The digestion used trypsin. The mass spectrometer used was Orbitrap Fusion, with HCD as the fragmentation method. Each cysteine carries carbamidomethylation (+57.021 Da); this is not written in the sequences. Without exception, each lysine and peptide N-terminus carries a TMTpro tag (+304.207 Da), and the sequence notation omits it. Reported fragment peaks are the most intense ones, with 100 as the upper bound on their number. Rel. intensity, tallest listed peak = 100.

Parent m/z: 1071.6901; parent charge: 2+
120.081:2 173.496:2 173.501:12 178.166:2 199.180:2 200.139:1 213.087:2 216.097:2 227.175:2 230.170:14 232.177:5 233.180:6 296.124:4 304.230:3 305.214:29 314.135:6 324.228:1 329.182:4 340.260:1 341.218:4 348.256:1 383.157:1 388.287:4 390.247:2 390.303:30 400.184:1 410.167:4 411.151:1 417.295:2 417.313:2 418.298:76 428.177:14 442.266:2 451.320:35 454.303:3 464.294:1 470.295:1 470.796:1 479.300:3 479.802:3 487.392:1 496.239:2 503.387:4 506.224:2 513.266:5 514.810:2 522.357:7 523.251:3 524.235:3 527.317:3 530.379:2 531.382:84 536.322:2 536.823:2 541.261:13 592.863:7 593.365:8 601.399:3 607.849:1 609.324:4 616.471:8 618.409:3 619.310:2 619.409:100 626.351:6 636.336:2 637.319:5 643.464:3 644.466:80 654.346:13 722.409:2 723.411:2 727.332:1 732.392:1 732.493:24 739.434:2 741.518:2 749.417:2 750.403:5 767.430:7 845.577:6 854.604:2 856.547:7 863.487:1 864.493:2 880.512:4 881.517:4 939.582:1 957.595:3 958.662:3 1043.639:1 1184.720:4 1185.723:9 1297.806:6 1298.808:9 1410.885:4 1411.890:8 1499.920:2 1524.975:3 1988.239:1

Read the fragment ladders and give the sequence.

At charge 2+, a precursor m/z of 1071.6901 gives a neutral mass of 2141.366 Da.

Reading the y ions from the C-terminus, with water plus a proton (19.018) as the start:
y1 451.320: +432.302 = K(+304.21)
y2 522.357: +71.037 = A
y3 619.409: +97.052 = P
y4 732.493: +113.084 = L/I
y5 845.577: +113.084 = L/I
y6 958.662: +113.085 = L/I
MH+ minus the last y ion: 1183.71 = a gap that this step does not resolve

Start at 1.007 (a proton) and follow the b series from the N-terminus:
b1 418.298: +417.291 = L/I with the terminal +304.21
b2 531.382: +113.084 = L/I
b3 644.466: +113.084 = L/I
b4 741.518: +97.052 = P
b5 856.547: +115.029 = D
b6 957.595: +101.048 = T
b8 1184.720: +227.125 = a gap that may be A + R, or L/I + N, or Q + V (this step gives no order)
b9 1297.806: +113.086 = L/I
b10 1410.885: +113.079 = L/I

Reading, N- to C-terminus: LLLPDT{227.125}LLLPAK (unresolved stretches are given as masses). L = Leu or Ile.

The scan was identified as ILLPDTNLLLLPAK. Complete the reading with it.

- NL: calculated 227.127, observed 227.125
Peptide mass: 2141.368 Da (calculated).

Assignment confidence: high
Explained peaks:
LL-CO internal	199.180
PD internal	213.087
TN internal	216.097
LL internal	227.175
PDT-H2O internal	296.124
intact tag	305.214
PDT internal	314.135
LLP internal	324.228
TNL internal	329.182
LLL internal	340.260
NLL internal	341.218
a1	390.303
b1	418.298
PDTN internal	428.177
TNLL internal	442.266
y1	451.320
NLLL internal	454.303
a2	503.387
y2	522.357
b2	531.382
PDTNL internal	541.261
y3-H2O	601.399
a3	616.471
y3	619.409
b3	644.466
PDTNLL internal	654.346
y4	732.493
b4	741.518
y5	845.577
b5	856.547
b6-H2O	939.582
b6	957.595
y6	958.662
b8	1184.720
b9	1297.806
b9 isotope	1298.808
b10	1410.885